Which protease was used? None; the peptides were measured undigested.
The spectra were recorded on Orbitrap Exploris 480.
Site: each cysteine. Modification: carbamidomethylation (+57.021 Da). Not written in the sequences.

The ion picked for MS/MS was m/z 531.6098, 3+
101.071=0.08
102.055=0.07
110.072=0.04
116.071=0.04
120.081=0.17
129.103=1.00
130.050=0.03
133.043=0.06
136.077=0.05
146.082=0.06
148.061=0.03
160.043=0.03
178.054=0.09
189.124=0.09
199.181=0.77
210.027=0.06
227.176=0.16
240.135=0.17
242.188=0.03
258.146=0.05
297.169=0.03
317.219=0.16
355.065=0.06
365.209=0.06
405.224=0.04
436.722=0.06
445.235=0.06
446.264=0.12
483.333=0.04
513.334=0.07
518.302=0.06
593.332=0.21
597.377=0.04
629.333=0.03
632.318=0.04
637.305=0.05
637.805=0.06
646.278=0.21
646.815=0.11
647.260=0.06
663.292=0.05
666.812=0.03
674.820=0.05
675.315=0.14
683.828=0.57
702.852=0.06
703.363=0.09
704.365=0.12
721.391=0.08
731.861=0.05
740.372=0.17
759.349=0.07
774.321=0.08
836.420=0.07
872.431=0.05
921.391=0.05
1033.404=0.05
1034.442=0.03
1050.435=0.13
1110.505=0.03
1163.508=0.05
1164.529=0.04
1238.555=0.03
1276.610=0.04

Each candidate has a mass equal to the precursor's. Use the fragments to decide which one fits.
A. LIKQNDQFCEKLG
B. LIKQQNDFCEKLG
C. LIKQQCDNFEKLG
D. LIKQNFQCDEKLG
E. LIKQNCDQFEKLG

LIKQNCDQFEKLG, labeled E.

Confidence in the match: 0.99
Fragment ions: 199.181 [a2+], 683.828 [y11++], 593.332 [y5+], 120.081 [imm(F)], 740.372 [y12++], 240.135 [EK-H2O internal], 227.176 [b2+], 317.219 [y3+], 675.315 [y11-NH3++], 704.365 [y6-NH3+], 446.264 [y4+], 189.124 [y2+], 721.391 [y6+], 101.071 [imm(Q)], 102.055 [imm(E)], 836.420 [y7+], 436.722 [b7++], 518.302 [FEKL internal], 702.852 [b11++], 133.043 [imm(C(cam))], 731.861 [y12-NH3++], 872.431 [b7+], 258.146 [EK internal], 674.820 [y11-H2O++], 597.377 [b5+], 1276.610 [b10+], 483.333 [b4+], 1110.505 [y9+], 1238.555 [y10+], 297.169 [y5++], 242.188 [IK internal]